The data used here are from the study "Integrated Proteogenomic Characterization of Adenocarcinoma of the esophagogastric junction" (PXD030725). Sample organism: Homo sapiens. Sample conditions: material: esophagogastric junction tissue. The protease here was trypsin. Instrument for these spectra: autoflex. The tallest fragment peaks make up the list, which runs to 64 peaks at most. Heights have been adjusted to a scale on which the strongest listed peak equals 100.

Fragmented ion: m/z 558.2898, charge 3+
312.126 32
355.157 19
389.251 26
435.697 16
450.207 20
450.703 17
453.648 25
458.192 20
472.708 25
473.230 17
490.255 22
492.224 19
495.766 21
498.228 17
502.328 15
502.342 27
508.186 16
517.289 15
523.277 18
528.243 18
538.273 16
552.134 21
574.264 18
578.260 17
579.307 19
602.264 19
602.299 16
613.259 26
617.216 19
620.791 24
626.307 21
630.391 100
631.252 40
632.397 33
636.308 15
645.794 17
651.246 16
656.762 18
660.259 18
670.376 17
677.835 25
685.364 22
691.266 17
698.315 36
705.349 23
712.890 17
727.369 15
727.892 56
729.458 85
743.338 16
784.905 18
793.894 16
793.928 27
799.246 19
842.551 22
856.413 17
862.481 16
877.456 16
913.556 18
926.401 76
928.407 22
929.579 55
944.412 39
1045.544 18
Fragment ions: y3 +TLR (389.251), y4 +L (502.328), y5 +Q (630.391), y6 +V (729.458), y7 +L (842.551), y8 +S (929.579), y12++ (670.376), y13++ +D (727.892), b9 (944.412), b9++ (472.708), y14-NH3++ (784.905), b9-H2O (926.401)
Peptide: SMDSSHVSLVQLTLR, confident
Molecular formula: C70H121N21O24S | Error: -8.3 ppm | Share of listed intensity explained: 34% | Backbone bonds with an ion: 8 of 14 | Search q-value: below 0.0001